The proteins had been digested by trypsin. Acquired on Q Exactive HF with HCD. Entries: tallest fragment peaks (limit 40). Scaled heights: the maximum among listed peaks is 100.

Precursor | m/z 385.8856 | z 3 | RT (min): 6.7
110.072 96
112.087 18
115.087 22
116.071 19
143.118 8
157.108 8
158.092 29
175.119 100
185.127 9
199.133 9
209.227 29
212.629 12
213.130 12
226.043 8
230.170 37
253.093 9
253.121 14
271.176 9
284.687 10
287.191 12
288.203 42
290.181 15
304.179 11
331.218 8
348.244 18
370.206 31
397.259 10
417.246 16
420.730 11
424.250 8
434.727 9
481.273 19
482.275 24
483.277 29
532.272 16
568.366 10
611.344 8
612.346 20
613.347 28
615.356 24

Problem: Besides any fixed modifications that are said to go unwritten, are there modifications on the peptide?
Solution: Yes, the peptide has a TMT 6/10/11-plex tag on the N-terminus.

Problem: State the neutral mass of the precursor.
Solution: The expression (m/z − 1.00728) × 3 evaluates to 1154.635 Da.

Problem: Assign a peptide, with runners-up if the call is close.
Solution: (+229.16)-TRHDEIR [99%]

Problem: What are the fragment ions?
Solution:
- 110.07: H immonium
- 112.09: R-NH3 immonium
- 157.11: y1-H2O
- 158.09: y1-NH3
- 175.12: y1
- 230.17: whole tag
- 253.09: internal HD
- 271.18: y2-NH3
- 288.20: y2
- 304.18: b3-NH3++
- 331.22: b1
- 370.21: b4++
- 417.25: y3
- 434.73: b5++
- 532.27: y4